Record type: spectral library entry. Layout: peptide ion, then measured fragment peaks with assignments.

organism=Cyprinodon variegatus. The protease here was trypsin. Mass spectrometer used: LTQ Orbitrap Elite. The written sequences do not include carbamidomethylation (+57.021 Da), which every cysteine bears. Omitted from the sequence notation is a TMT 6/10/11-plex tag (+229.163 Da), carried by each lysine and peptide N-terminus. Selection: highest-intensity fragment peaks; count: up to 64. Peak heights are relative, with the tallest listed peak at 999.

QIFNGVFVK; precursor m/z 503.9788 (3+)
120.08 655 immonium F
167.06 97
169.48 71
173.15 104
175.12 109
219.15 75
220.99 82
230.17 404 whole tag
251.25 526
253.24 436
255.25 879
255.26 356
256.13 59
257.26 290
257.27 348
259.26 295
261.27 229
290.30 52
298.64 66
299.06 124
307.15 104
330.23 106 a1+
341.18 149
344.98 89
352.27 56
355.18 55
358.23 592 b1+
376.28 999 y1+
386.26 64
395.23 100
423.25 51
429.09 114
430.20 82
438.26 66 y6-NH3++
443.32 99 a2+
457.30 60
471.31 433 b2+
475.34 394 y2+
542.35 87
560.72 60
579.16 66
589.07 60
599.11 153
602.68 75
618.38 383 b3+
622.41 569 y3+
640.82 85
732.42 149 b4+
773.06 87
773.27 75
789.45 415 b5+
790.44 84
816.51 65
829.47 92
855.87 77
860.51 95
885.91 78
924.53 69
1108.13 87
1184.97 80
1188.54 89
1239.06 106
1415.53 97
1443.61 92
Estimated probability: 0.99

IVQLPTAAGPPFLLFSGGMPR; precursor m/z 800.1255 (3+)
108.03 70
133.09 139
155.08 110 GP internal
175.12 94 y1+
181.10 151
217.13 210 PF-CO internal
230.17 173 whole tag
245.13 200 PF internal
252.13 127 GPP internal
255.14 228 y2-NH3+
257.27 82
315.26 134 a1+
342.18 92 PPF internal
343.26 134 b1+
358.21 96 PFL internal
442.32 407 b2+
454.30 74
475.45 70
489.96 93
521.24 80
531.14 86
542.38 71 a3+
570.38 999 b3+
589.86 71
604.29 89 y6+
635.12 72
655.47 125 a4+
683.46 917 b4+
690.92 79
691.85 70
700.43 76
751.35 220 y7+
777.56 79
837.45 93
864.44 257 y8+
869.14 78
869.31 94
951.67 84
952.60 120 b7+
957.33 101
977.52 205 y9+
979.20 79
1003.33 89
1035.41 88
1041.85 82
1080.66 133 b9+
1094.39 91
1099.30 90
1120.76 82
1124.61 86
1143.54 92
1202.41 92
1214.59 90
1221.64 443 y11+
1261.79 114
1266.39 98
1375.71 193 y13+
1435.55 133
1533.72 100
1644.54 122
1701.28 113
1838.46 126
1932.10 138
1939.28 133
Estimated probability: 0.99

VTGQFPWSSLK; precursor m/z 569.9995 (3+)
109.23 161
109.87 155
110.07 156
111.12 129
112.62 137
120.08 859 immonium F
121.19 133
136.08 290
144.24 151
149.74 135
150.70 207
158.17 151
159.09 192 immonium W
193.44 160
195.18 134
218.76 147
230.17 531 whole tag
251.25 517
253.24 488
253.77 141
255.25 642
255.26 363
256.14 314
257.25 470
258.19 147
259.26 334
259.27 426
298.55 145
304.21 162
323.89 161
329.24 283 b1+
343.45 154
371.64 157
376.28 236 y1+
406.23 142
416.51 160
430.29 175 b2+
487.31 184 b3+
489.36 283 y2+
504.12 212
510.40 180
525.52 241
537.83 181
576.39 179 y3+
587.37 716 a4+
595.40 174
615.37 999 b4+
625.56 183
663.42 729 y4+
762.43 274 b5+
864.58 252
882.01 236
915.73 261
983.83 236
1004.56 222
1022.36 214
1024.80 236
1167.32 269
1192.68 309
1222.79 270
1344.81 247
1471.94 337
1537.87 278
1541.75 271
Estimated probability: 0.99